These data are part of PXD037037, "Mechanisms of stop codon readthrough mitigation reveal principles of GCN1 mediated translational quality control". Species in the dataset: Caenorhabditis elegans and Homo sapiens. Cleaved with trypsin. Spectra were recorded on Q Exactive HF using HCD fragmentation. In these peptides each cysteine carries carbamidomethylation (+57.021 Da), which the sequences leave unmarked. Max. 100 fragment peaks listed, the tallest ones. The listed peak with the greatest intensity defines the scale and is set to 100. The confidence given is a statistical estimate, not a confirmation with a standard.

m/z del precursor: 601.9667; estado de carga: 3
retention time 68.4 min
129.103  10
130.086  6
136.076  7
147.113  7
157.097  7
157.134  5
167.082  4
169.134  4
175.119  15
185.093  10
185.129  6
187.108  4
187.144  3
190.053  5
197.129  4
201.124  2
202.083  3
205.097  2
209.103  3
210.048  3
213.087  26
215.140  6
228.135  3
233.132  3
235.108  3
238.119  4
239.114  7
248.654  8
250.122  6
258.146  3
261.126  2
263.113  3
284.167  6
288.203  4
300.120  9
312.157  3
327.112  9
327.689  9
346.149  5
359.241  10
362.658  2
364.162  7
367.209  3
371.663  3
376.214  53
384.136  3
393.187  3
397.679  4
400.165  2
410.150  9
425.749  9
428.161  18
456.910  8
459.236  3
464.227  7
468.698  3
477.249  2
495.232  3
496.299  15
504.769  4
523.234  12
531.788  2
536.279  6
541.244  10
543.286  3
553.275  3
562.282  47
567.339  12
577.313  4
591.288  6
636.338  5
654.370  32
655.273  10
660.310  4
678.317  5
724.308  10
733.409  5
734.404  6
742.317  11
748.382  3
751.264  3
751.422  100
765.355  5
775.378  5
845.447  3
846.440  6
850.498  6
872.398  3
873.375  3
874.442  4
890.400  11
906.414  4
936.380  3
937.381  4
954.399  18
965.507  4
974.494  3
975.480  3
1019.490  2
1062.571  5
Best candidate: [Acetyl]-M[Oxidation]HTINSPDVPSAHAIR - 99%
Chemical formula: C76H122N24O25S
Calculated mass: 1802.8734 Da
Error: +2.7 ppm
Explained intensity: 71%
Cleavages seen: 13 of 15
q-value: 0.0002
Source protein: Probable galaptin lec-8 (lec-8, Q09610)
Taxon: Caenorhabditis elegans
Precursor neutral mass: 1802.878 Da
Assigned peaks:
y7: 751.422
y7++: 376.214
y6: 654.370
int PD: 213.087
b3: 428.161
b8: 954.399
y4: 496.299
y1: 175.119
b4-H2O: 523.234
y5: 567.339
b6: 742.317
b8-CH4SO: 890.400
int SP: 185.093
b6-H2O: 724.308
b4: 541.244
y3: 359.241
y6++: 327.689
b2: 327.112
y8++: 425.749
int SPD: 300.120
b3-H2O: 410.150
y4++: 248.654
int PSAHA: 464.227
int HT: 239.114
b3-CH4SO: 364.162
int SP-CO: 157.097
y8: 850.498
int AI: 185.129
int TI: 215.140
b5-CH4SO: 591.288
b6-CH4SO: 678.317
b1: 190.053
y7-H2O: 733.409
b7-CH4SO: 775.378
int AI-CO: 157.134
y10: 1062.571
int VP-CO: 169.134
int SP-H2O: 167.082
int VP: 197.129
y2: 288.203
b8-NH3: 937.381
int PSAHAI: 577.313
b6++: 371.663
int IN: 228.135
int PDV: 312.157
b8-H2O++: 468.698
b8-H2O: 936.380
int AH: 209.103
int TI-CO: 187.144
y7-H2O++: 367.209
int NS: 202.083
b2-CH4SO: 263.113
int PSAH: 393.187
b6-H2O++: 362.658
y10++: 531.788
b4-CH4SO: 477.249
a3: 400.165